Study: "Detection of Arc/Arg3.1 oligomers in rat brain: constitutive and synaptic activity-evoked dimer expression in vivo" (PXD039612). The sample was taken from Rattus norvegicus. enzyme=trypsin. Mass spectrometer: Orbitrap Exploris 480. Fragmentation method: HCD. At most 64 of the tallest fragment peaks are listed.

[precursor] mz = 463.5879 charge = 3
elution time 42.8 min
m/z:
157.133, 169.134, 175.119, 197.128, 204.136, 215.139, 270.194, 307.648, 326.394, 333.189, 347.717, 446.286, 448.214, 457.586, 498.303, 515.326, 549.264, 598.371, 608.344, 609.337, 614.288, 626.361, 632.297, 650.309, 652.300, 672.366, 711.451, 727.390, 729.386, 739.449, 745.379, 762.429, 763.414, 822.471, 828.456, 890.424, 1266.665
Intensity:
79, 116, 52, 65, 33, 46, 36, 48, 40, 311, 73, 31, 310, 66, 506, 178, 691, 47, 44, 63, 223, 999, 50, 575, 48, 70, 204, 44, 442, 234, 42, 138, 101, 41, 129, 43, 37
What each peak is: y1 175.119 | LT-H2O internal 197.128 | LT internal 215.139 | b2 270.194 | y3 333.189 | y4 448.214 | p-H2O 3+ 457.586 | b4 498.303 | y5 549.264 | a5 598.371 | b5-H2O 608.344 | b5-NH3 609.337 | b5 626.361 | y6-H2O 632.297 | y6 650.309 | a6 711.451 | b6 739.449 | y7-H2O 745.379
Candidates:
* LRLDQLTTN(deam)SAR: secure
Modified residues: deamidation on N9 | Matched intensity: 69% | Bond coverage: 8 of 11 | Protein: Glial fibrillary acidic protein (Gfap, P47819) | Protein positions: 123-134 | Order not fixed by the main ion series: L1-R2, L3-D4, S10-A11